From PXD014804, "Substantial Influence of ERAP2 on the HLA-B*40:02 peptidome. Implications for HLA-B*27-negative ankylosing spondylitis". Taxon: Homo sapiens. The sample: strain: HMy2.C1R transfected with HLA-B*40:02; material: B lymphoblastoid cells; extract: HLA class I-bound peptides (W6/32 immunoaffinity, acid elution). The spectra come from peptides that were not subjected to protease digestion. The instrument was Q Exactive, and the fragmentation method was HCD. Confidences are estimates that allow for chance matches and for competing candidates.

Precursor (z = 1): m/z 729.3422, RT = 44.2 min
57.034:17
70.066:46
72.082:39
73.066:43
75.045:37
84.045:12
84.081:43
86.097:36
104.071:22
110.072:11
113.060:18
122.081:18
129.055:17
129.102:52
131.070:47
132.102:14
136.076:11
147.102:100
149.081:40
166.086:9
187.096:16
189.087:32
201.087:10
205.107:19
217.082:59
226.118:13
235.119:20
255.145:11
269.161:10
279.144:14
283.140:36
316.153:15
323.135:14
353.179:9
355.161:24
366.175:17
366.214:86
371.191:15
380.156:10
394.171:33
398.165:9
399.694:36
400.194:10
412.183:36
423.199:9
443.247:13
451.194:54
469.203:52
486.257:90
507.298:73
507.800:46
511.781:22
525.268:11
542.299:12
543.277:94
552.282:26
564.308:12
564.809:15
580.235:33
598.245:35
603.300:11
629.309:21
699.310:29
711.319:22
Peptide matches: {"GEGPGAEL": "99%"}
Modifications: none | Theoretical neutral mass: 728.3341 Da | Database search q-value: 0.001 | Species: Homo sapiens | Measured neutral mass: 728.335 Da | Order taken from the database: G1-E2, P4-G5
Peak annotations: 70.066 is Imm-P; 84.045 is Imm-E-H2O; 86.097 is Imm-L/I; 132.102 is y1; 226.118 is int(PGA); 283.140 is int(GPGA); 323.135 is b4-H2O; 355.161 is int(PGAE); 371.191 is y4-H2O; 380.156 is b5-H2O; 398.165 is b5; 451.194 is b6-H2O; 469.203 is b6; 486.257 is y5; 525.268 is y6-H2O; 543.277 is y6; 580.235 is b7-H2O; 598.245 is b7